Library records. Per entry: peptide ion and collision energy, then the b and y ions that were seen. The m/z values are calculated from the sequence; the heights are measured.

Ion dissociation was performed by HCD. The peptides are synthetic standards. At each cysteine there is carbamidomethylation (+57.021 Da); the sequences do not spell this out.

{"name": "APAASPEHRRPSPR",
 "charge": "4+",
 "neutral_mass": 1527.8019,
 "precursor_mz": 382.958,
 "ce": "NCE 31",
 "moz": [169.10,302.51,377.88,406.89,430.57,454.24,456.26,486.60,566.31,609.83,645.34,680.86],
 "rel_int": [7,18,3,8,31,100,6,21,5,2,3,4],
 "ann": ["b2","y7^3","y9^3","y10^3","y11^3","y12^3","y4","y13^3","y9^2","y10^2","y11^2","y12^2"]}

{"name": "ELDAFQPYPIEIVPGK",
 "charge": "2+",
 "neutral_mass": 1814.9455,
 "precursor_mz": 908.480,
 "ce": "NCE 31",
 "moz": [147.11,204.13,243.13,301.19,358.16,400.26,426.76,429.20,513.34,576.27,642.38,704.33,755.47,801.38,852.52,964.44,1015.58,1112.64,1240.69,1387.76],
 "rel_int": [7,11,5,100,25,22,2,19,5,13,7,6,1,1,21,2,5,56,3,4],
 "ann": ["y1","y2","b2","y3","b3","y4","y8^2","b4","y5","b5","y6","b6","y7","b7","y8","b8","y9","y10","y11","y12"]}

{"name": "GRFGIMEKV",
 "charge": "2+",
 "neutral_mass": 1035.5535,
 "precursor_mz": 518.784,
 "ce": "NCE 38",
 "moz": [118.09,214.13,246.18,361.20,375.22,418.22,460.24,506.26,531.30,662.34,676.37,791.39,919.48],
 "rel_int": [9,16,33,3,3,19,2,2,83,89,1,100,16],
 "ann": ["y1","b2","y2","b3","y3","b4","b8^2","y4","b5","b6","y6","b7","b8"]}

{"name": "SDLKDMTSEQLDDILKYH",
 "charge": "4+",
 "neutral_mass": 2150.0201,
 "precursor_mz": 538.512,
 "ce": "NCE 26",
 "moz": [156.08,203.07,280.14,280.66,316.15,319.14,337.21,345.66,394.72,396.18,425.22,439.70,444.25,447.24,452.23,454.23,487.91,504.22,508.77,559.27,560.32,568.25,572.80,612.63,637.32,650.33,680.84,688.67,690.31,731.36,788.43,791.36,854.40,878.39,903.46,1007.43,1016.54,1135.49],
 "rel_int": [68,47,1,1,8,19,9,4,15,19,6,2,5,19,37,20,8,4,94,22,31,5,85,18,54,45,100,14,36,17,8,25,10,11,15,5,9,2],
 "ann": ["y1","b2","b5^2","y4^2","b3","y2","y5^2","b6^2","y6^2","b7^2","y10^3","b8^2","b4","y3","y7^2","y11^3","y12^3","b9^2","y8^2","b5","y4","b10^2","y9^2","y15^3","y10^2","y16^3","y11^2","y17^3","b6","y12^2","y6","b7","y14^2","b8","y7","b9","y8","b10"]}

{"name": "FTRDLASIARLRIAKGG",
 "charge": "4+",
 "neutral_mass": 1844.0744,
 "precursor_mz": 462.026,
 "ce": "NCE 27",
 "moz": [133.06,260.63,317.17,352.69,381.24,404.92,405.22,442.62,467.61,471.30,480.96,520.25,527.85,532.99,566.68,571.36,571.68,590.69,606.88,633.34,704.37,791.40],
 "rel_int": [21,24,7,7,17,8,8,75,12,24,12,49,14,17,100,94,99,11,53,24,14,9],
 "ann": ["y2","b4^2","b5^2","b6^2","y11^3","y12^3","b3","y13^3","b12^3","y9^2","y14^3","b4","y10^2","y15^3","y16^3","y11^2","b15^3","b16^3","y12^2","b5","b6","b7"]}

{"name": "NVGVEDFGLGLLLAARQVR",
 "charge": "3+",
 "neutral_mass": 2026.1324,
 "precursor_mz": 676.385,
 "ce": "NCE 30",
 "moz": [175.12,214.12,271.14,370.21,548.85,633.90,707.44,764.95,829.47,879.01,907.52],
 "rel_int": [3,15,7,2,3,4,14,15,38,10,100],
 "ann": ["y1","b2","b3","b4","y10^2","y12^2","y13^2","y14^2","y15^2","y16^2","y17^2"]}

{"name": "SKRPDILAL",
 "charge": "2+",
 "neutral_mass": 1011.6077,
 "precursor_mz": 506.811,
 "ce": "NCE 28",
 "moz": [132.10,203.14,216.13,292.66,316.22,349.20,372.24,405.75,429.31,441.26,463.30,584.32,641.39,697.40,797.49,810.48,881.52],
 "rel_int": [47,85,2,8,4,25,10,58,1,100,1,28,2,50,4,97,43],
 "ann": ["y1","y2","b2","b5^2","y3","b6^2","b3","b7^2","y4","b8^2","y8^2","b5","y6","b6","y7","b7","b8"]}